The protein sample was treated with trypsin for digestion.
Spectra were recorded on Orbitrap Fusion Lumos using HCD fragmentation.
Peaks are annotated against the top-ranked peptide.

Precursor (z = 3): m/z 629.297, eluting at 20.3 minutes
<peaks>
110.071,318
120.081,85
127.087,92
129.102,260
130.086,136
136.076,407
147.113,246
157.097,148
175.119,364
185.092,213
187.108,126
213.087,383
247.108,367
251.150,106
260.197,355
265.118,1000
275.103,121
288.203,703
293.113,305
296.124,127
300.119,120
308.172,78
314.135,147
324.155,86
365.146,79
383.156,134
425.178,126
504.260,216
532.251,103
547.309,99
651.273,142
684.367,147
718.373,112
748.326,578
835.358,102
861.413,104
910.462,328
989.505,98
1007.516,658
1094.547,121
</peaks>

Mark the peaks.
147.113 [y1+]; 260.197 [y2+]; 547.309 [y5+]; 684.367 [y6+]; 910.462 [y8+]; 1007.516 [y9+]; 504.260 [y9++]; 1094.547 [y10+]; 293.113 [b2+]; 129.102 [y1-H2O+]; 130.086 [y1-NH3+]; 989.505 [y9-H2O+]; 275.103 [b2-H2O+]; 265.118 [a2+]; 157.097 [internal-SP-CO]; 185.092 [internal-SP]; 187.108 [internal-VS]; 213.087 [internal-PD]; 296.124 [internal-PDT-H2O]; 300.119 [internal-SPD]; 314.135 [internal-PDT]; 324.155 [internal-PPE]; 425.178 [internal-HATD]; 532.251 [internal-PPEHA]; 651.273 [internal-PEHATD]; 110.071 [immonium H]; 136.076 [immonium Y]

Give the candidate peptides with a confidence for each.
1. EYVSPDTSPPEHATDIK (confidence 99%)

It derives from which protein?
Fibrinogen C-terminal domain-containing protein (O3P69_015306, A0AAW0T5P5), residues 119 to 135.